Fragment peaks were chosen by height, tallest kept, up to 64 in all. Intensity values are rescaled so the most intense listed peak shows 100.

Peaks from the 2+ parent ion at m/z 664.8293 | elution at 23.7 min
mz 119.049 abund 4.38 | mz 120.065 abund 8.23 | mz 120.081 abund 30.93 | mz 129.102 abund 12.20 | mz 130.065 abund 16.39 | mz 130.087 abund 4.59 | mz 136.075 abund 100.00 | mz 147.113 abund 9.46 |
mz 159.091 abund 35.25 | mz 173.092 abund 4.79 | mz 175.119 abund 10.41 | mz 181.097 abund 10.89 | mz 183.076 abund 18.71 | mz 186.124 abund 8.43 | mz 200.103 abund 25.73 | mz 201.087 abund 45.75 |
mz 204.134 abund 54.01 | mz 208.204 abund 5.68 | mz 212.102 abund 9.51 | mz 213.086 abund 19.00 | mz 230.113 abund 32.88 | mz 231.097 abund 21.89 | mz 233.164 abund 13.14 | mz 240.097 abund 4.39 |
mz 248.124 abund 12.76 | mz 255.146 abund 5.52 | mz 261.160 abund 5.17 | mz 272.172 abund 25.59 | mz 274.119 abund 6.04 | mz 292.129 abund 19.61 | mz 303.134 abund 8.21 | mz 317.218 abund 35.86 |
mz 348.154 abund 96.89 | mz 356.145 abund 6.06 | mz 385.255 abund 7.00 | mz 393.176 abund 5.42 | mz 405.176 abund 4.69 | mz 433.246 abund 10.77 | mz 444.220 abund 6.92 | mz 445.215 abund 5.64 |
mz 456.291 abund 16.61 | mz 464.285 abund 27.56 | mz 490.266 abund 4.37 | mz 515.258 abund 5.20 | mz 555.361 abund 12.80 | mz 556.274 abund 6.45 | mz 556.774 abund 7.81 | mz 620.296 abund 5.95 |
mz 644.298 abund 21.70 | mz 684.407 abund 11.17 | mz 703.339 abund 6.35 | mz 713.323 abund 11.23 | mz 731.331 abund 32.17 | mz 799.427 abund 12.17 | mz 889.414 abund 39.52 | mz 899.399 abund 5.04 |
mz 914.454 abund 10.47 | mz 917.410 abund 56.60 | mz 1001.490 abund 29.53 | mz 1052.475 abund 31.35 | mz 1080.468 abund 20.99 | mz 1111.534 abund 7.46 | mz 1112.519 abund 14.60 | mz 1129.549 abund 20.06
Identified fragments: {"1001.49": "y9", "200.10": "b2", "272.17": "y2", "1129.55": "y10", "183.08": "b2-NH3", "456.29": "y4", "1112.52": "y10-NH3", "555.36": "y5", "799.43": "y7", "684.41": "y6", "914.45": "y8", "175.12": "y1", "556.77": "y10-H2O++ isotope", "1111.53": "y10-H2O", "385.26": "y3", "556.27": "y10-H2O++", "620.30": "y11-H2O++", "255.15": "y2-NH3"}
Match: AQQSDDEVALPR - high, 99%
Mods: none
Formula: C54H89N17O22
Calculated mass: 1327.6368 Da
Share of listed intensity explained: 21%
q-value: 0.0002
Order taken from the database: A1-Q2

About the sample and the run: The proteins underwent trypsin digestion. The fragmentation method was HCD, and the measurements were made on Q Exactive.